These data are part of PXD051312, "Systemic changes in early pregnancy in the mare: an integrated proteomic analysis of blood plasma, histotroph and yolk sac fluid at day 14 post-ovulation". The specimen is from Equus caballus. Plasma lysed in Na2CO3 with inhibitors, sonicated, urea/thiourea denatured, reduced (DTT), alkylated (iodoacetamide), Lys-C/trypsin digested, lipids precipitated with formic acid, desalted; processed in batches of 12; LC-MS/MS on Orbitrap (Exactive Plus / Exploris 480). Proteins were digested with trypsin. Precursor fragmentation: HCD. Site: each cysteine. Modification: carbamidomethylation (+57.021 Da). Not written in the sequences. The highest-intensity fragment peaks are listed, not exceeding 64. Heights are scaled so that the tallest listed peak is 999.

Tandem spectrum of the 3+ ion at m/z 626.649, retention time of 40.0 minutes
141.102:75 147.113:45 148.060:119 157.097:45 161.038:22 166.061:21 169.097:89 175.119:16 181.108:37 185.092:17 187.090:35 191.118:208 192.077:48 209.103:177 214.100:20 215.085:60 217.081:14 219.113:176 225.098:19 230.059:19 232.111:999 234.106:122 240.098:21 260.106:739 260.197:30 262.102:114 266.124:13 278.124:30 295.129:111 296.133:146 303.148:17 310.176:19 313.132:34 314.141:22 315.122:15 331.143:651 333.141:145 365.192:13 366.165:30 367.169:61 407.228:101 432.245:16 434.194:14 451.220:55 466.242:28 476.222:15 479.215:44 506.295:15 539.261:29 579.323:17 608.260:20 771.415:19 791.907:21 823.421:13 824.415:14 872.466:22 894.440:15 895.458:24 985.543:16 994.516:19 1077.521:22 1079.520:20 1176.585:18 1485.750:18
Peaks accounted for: 147.113 is y1 +K, 310.176 is y2 +Y, 407.228 is y3 +P, 506.295 is y4 +V, 771.415 is y6 +HQ, 872.466 is y7 +T, 985.543 is y8 +L, 1485.750 is y13, 791.907 is y14++ +P, 209.103 is b2 +AH, 296.133 is b3 +S, 278.124 is b3-H2O, 181.108 is a2
Possible identities:
#1 AHSPPCSGVLTHQVPYK (prob. 0.90)
Formula: C83H128N24O24S
Theoretical neutral mass: 1876.9254 Da
Explained intensity: 13%
Protein match: Di-N-acetylchitobiase (CTBS, F6TSN2)
Location: 272-288
Protein's organism: Equus caballus